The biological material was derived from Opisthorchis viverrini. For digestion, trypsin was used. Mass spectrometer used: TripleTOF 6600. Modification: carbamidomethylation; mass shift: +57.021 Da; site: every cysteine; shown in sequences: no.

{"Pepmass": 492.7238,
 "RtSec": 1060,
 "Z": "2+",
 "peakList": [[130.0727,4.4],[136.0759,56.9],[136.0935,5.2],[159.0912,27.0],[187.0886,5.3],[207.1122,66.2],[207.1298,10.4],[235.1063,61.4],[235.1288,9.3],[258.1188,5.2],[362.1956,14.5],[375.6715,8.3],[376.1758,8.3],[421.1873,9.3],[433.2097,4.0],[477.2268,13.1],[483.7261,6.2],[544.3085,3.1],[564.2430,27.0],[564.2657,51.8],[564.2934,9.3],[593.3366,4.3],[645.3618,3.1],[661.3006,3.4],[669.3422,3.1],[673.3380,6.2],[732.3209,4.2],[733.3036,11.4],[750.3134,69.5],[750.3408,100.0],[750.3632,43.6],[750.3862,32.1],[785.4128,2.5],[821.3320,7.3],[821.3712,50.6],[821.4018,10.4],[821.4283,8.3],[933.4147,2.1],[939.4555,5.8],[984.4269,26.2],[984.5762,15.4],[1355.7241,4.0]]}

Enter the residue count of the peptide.
Number of residues: 9.

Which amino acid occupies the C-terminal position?
Lysine, i.e. K.

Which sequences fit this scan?
YAWSDSAGK
Probability correct: 0.95

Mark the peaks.
| m/z | ion |
|---|---|
| 136.0759 | imm Y |
| 159.0912 | imm W |
| 207.1122 | a2 |
| 235.1063 | b2 |
| 362.1956 | y4 |
| 375.6715 | y7^2+ |
| 421.1873 | b3 |
| 477.2268 | y5 |
| 483.7261 | parent-H2O^2+ |
| 564.2657 | y6 |
| 732.3209 | y7-H2O |
| 733.3036 | y7-NH3 |
| 750.3408 | y7 |
| 821.3712 | y8 |

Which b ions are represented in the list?
b2 and b3.

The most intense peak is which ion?
m/z 750.3408 is identified as y7, representing the last 7 residues (WSDSAGK), charge 1+.

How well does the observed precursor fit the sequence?
The deviation from the calculated m/z of 492.7247 is -1.8 ppm.